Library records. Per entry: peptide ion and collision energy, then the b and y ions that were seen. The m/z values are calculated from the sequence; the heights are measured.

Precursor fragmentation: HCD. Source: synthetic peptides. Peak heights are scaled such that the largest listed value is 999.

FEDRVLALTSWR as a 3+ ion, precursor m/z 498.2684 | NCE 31
Peak: 175.119 / 101 (y1)
Peak: 224.619 / 11 (y3^2)
Peak: 274.627 / 40 (b4^2)
Peak: 275.143 / 33 (y4^2)
Peak: 277.118 / 57 (b2)
Peak: 324.161 / 47 (b5^2)
Peak: 331.685 / 8 (y5^2)
Peak: 361.198 / 111 (y2)
Peak: 367.203 / 108 (y6^2)
Peak: 380.703 / 45 (b6^2)
Peak: 392.145 / 3 (b3)
Peak: 416.222 / 29 (b7^2)
Peak: 448.230 / 424 (y3)
Peak: 472.764 / 3 (b8^2)
Peak: 523.287 / 15 (b9^2)
Peak: 548.246 / 141 (b4)
Peak: 549.278 / 999 (y4)
Peak: 551.330 / 108 (y9^2)
Peak: 608.844 / 440 (y10^2)
Peak: 647.315 / 262 (b5)
Peak: 662.362 / 360 (y5)
Peak: 673.365 / 426 (y11^2)
Peak: 733.399 / 351 (y6)
Peak: 760.399 / 218 (b6)
Peak: 831.436 / 629 (b7)
Peak: 846.483 / 37 (y7)
Peak: 944.520 / 100 (b8)

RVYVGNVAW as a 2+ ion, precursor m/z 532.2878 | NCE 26
Peak: 205.097 / 548 (y1)
Peak: 256.177 / 8 (b2)
Peak: 276.134 / 260 (y2)
Peak: 288.169 / 8 (b5^2)
Peak: 345.190 / 61 (b6^2)
Peak: 394.724 / 176 (b7^2)
Peak: 419.240 / 14 (b3)
Peak: 430.243 / 43 (b8^2)
Peak: 518.309 / 54 (b4)
Peak: 575.330 / 24 (b5)
Peak: 689.373 / 436 (b6)
Peak: 788.441 / 494 (b7)
Peak: 859.478 / 999 (b8)

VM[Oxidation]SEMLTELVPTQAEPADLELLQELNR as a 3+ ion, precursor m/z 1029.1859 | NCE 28
Peak: 175.119 / 82 (y1)
Peak: 289.162 / 175 (y2)
Peak: 402.246 / 51 (y3)
Peak: 531.289 / 168 (y4)
Peak: 659.347 / 230 (y5)
Peak: 705.883 / 359 (y12^2)
Peak: 772.431 / 177 (y6)
Peak: 885.515 / 184 (y7)
Peak: 937.401 / 198 (b8)
Peak: 969.002 / 528 (y17^2)
Peak: 1014.558 / 207 (y8)
Peak: 1018.537 / 160 (y18^2)
Peak: 1050.485 / 226 (b9)
Peak: 1127.642 / 96 (y9)
Peak: 1149.553 / 254 (b10)
Peak: 1242.669 / 91 (y10)
Peak: 1410.759 / 999 (y12)
Peak: 1539.801 / 181 (y13)
Peak: 1610.838 / 71 (y14)

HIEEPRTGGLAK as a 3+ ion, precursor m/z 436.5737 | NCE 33
Peak: 147.113 / 972 (y1)
Peak: 218.150 / 396 (y2)
Peak: 251.150 / 874 (b2)
Peak: 331.234 / 26 (y3)
Peak: 380.193 / 157 (b3)
Peak: 381.698 / 32 (b6^2)
Peak: 388.255 / 21 (y4)
Peak: 400.243 / 999 (y8^2)
Peak: 432.222 / 26 (b7^2)
Peak: 445.277 / 59 (y5)
Peak: 460.733 / 32 (b8^2)
Peak: 464.764 / 102 (y9^2)
Peak: 489.244 / 652 (b9^2)
Peak: 509.235 / 398 (b4)
Peak: 529.285 / 400 (y10^2)
Peak: 545.786 / 594 (b10^2)
Peak: 581.304 / 242 (b11^2)
Peak: 585.828 / 371 (y11^2)
Peak: 799.478 / 193 (y8)
Peak: 928.521 / 102 (y9)
Peak: 977.480 / 115 (b9)
Peak: 1057.564 / 75 (y10)
Peak: 1090.564 / 90 (b10)

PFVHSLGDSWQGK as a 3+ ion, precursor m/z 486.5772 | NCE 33
Peak: 147.113 / 218 (y1)
Peak: 204.134 / 473 (y2)
Peak: 241.132 / 517 (b4^2)
Peak: 245.128 / 254 (b2)
Peak: 284.648 / 606 (b5^2)
Peak: 303.156 / 18 (y5^2)
Peak: 332.193 / 396 (y3)
Peak: 341.190 / 47 (b6^2)
Peak: 344.197 / 143 (b3)
Peak: 369.700 / 44 (b7^2)
Peak: 427.214 / 185 (b8^2)
Peak: 470.730 / 59 (b9^2)
Peak: 481.256 / 350 (b4)
Peak: 518.272 / 224 (y4)
Peak: 557.767 / 467 (y10^2)
Peak: 568.288 / 320 (b5)
Peak: 605.304 / 408 (y5)
Peak: 607.302 / 101 (y11^2)
Peak: 680.836 / 189 (y12^2)
Peak: 720.331 / 187 (y6)
Peak: 777.353 / 999 (y7)
Peak: 853.420 / 67 (b8)
Peak: 890.437 / 194 (y8)
Peak: 940.452 / 108 (b9)
Peak: 977.469 / 252 (y9)
Peak: 1114.528 / 43 (y10)
Peak: 1126.532 / 19 (b10)

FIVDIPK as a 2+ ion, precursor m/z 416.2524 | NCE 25
Peak: 147.113 / 80 (y1)
Peak: 244.166 / 358 (y2)
Peak: 261.160 / 283 (b2)
Peak: 357.250 / 91 (y3)
Peak: 360.228 / 20 (b3)
Peak: 472.277 / 105 (y4)
Peak: 571.345 / 999 (y5)
Peak: 684.429 / 152 (y6)

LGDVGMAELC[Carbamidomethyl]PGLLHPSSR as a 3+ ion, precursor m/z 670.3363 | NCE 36
Peak: 171.113 / 119 (b2)
Peak: 175.119 / 65 (y1)
Peak: 286.140 / 609 (b3)
Peak: 349.183 / 26 (y3)
Peak: 433.746 / 15 (y8^2)
Peak: 446.236 / 603 (y4)
Peak: 482.272 / 179 (y9^2)
Peak: 562.287 / 111 (y10^2)
Peak: 583.295 / 305 (y5)
Peak: 618.830 / 14 (y11^2)
Peak: 696.379 / 177 (y6)
Peak: 809.463 / 28 (y7)
Peak: 866.484 / 94 (y8)
Peak: 963.537 / 999 (y9)
Peak: 1123.568 / 296 (y10)
Peak: 1236.652 / 112 (y11)
Peak: 1365.694 / 20 (y12)